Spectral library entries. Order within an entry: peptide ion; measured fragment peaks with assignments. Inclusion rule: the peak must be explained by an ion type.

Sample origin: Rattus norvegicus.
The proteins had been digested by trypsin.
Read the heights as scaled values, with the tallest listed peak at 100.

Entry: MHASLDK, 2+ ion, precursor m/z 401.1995
104.053	29	immonium M
110.071	100	immonium H
129.102	62	y1-H2O
130.086	57	y1-NH3
147.112	54	y1
241.111	18	a2
262.139	45	y2
269.106	75	b2
335.678	37	y6++
340.143	14	b3
462.254	20	y4
533.291	31	y5
Estimated probability: 98%